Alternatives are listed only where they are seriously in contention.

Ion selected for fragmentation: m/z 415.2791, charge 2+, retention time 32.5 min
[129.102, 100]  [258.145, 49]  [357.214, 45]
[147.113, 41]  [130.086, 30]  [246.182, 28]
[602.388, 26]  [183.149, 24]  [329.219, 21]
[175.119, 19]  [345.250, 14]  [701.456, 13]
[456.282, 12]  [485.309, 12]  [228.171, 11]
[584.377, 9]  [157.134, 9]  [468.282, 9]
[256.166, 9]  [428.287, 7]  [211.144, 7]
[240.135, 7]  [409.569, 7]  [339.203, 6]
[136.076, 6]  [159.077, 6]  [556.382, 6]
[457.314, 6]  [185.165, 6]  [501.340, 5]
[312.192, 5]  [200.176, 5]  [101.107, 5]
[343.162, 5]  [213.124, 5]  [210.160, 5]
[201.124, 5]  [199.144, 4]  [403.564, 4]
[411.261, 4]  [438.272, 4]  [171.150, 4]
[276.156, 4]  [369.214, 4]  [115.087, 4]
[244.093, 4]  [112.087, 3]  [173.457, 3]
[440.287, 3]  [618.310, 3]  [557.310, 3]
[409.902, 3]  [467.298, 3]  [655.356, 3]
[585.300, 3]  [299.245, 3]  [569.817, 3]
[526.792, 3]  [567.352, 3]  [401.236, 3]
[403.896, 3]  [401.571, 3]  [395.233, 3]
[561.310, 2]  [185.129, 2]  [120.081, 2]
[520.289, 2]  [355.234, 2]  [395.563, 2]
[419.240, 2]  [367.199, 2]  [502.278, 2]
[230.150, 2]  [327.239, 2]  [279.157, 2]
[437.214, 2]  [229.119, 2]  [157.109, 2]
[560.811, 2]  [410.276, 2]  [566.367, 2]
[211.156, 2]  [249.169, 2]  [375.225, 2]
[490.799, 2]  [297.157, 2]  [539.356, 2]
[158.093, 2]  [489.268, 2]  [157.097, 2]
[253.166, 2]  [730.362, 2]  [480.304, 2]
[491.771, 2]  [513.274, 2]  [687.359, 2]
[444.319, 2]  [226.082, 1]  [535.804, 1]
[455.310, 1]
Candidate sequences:
1. KVTGVVVK [99%]
Modifications: none
Molecular formula: C38H72N10O10
Calculated mass: 828.5433 Da
Matched intensity: 66%
Bond coverage: 7 of 7
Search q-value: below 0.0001
Precursor neutral mass: 828.544 Da
Residues the ladder does not order: none
Peak assignments: a(1) (101.11), y(1)-H2O (129.10), y(1)-NH3 (130.09), y(1) (147.11), a(2) (200.18), b(2)-H2O (210.16), b(2)-NH3 (211.14), b(2) (228.17), internal VTG-H2O (240.14), y(2) (246.18), internal GVV (256.17), internal VTG (258.15), b(3)-NH3 (312.19), y(3)-H2O (327.24), b(3) (329.22), y(3) (345.25), internal GVVV (355.23), internal VTGV (357.21), b(4)-NH3 (369.21), y(4) (444.32), a(5) (457.31), b(5)-H2O (467.30), b(5)-NH3 (468.28), b(5) (485.31), y(5) (501.34), a(6) (556.38), b(6)-H2O (566.37), b(6)-NH3 (567.35), b(6) (584.38), y(6) (602.39), y(7) (701.46)

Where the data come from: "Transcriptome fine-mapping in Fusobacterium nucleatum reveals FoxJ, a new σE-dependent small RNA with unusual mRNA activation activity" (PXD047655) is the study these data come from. Organism: Fusobacterium nucleatum subsp. nucleatum ATCC 23726. Recorded for this sample: strain: ATCC 23726; material: cells; genome: NZ_CP028109.1. For digestion, trypsin was used. Measured on Orbitrap Fusion (HCD).